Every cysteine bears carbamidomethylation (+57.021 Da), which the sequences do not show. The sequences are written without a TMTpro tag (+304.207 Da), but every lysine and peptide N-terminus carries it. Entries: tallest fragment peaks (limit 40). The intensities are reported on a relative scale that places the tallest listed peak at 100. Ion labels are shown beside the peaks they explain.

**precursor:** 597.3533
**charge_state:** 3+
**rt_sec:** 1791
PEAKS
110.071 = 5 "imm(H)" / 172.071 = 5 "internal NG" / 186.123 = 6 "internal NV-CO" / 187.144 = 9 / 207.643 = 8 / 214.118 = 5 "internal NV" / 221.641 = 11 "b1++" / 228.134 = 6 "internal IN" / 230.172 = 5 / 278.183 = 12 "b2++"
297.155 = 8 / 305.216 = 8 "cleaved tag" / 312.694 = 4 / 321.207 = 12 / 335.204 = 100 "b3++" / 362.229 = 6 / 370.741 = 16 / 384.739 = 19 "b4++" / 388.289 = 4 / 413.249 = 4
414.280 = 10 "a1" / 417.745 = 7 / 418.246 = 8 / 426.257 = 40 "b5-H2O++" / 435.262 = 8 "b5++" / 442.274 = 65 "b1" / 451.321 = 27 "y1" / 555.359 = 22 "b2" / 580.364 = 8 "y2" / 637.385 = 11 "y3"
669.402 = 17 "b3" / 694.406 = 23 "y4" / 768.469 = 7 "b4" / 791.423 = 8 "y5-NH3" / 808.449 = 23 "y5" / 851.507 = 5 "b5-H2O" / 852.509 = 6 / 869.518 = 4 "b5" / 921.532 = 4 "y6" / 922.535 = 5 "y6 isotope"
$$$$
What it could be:
1. HINVTINGGEK (confidence 0.99)
Mods: only the fixed ones; Chemical formula: C66[13C]14H134N18[15N]4O23; Theoretical neutral mass: 1789.0343 Da; Precursor error: +2.1 ppm; Matched intensity: 82%; Source protein: Multidrug resistance-associated protein 1 (ABCC1, P33527); Residues: 1312-1322; Observed mass: 1789.038 Da; Residues the ladder does not order: none

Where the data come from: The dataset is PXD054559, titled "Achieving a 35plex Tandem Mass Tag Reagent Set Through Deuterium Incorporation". The sample was taken from Homo sapiens. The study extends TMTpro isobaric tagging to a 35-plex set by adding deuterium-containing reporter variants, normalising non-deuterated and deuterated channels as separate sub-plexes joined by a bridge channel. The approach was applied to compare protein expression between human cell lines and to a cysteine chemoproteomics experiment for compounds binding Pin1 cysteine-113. Conditions of this sample: material: cells. Enzyme: trypsin. Which fragmentation method? HCD.